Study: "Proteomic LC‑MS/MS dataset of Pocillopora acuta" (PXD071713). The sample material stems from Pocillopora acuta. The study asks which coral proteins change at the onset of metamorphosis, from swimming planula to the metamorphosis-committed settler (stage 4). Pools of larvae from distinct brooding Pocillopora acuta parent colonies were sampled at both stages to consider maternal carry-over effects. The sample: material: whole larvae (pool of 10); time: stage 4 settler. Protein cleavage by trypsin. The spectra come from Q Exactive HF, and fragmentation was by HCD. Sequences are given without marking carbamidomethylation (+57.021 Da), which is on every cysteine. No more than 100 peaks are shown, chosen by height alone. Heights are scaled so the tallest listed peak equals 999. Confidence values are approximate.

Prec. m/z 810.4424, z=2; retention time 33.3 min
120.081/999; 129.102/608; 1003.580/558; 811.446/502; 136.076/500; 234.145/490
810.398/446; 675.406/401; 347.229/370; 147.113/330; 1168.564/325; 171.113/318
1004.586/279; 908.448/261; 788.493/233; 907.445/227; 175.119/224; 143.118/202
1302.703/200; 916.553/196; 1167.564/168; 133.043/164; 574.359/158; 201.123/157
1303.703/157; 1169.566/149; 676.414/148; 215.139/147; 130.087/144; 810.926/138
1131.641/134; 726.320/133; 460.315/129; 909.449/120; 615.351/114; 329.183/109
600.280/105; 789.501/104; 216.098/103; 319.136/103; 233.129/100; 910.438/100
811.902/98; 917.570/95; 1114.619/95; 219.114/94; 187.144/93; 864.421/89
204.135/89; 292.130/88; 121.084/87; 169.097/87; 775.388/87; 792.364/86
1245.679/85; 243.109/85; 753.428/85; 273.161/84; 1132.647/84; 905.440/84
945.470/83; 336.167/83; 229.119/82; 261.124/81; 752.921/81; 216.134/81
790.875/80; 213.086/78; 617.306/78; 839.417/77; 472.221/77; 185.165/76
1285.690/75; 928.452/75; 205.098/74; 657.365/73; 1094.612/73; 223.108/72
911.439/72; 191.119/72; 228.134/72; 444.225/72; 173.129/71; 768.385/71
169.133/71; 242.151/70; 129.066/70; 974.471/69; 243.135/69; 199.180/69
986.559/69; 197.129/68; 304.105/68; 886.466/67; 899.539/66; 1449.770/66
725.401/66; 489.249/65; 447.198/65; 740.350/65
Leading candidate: VAFGNQSQITNIISK - secure
Modifications: none
Calculated mass: 1618.8679 Da
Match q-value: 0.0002
Neutral mass: 1618.870 Da
Ions assigned:
immonium F	120.081
immonium F 13C	121.084
y1-H2O	129.102
y1-NH3	130.087
a2	143.118
y1	147.113
b2	171.113
int IS-CO	173.129
int IT-CO	187.144
int AF-CO	191.119
int IT-H2O	197.129
int IS	201.123
int FG	205.098
int IT	215.139
int QS	216.098
y2-H2O	216.134
int AF	219.114
int NI	228.134
y2	234.145
int QI	242.151
int NQ	243.109
int SQI	329.183
y3	347.229
int FGNQ	447.198
y4	460.315
b5-NH3	472.221
b5	489.249
y5	574.359
b6-NH3	600.280
b6	617.306
y6	675.406
y6 13C	676.414
y13++	725.401
y7	788.493
y7 13C	789.501
y8	916.553
b9-NH3	928.452
b9	945.470
y9-NH3	986.559
y9	1003.580
y9 13C	1004.586
y10-NH3	1114.619
y10	1131.641
y10 13C	1132.647
y11	1245.679
y12-NH3	1285.690
y12	1302.703
y12 13C	1303.703
y13	1449.770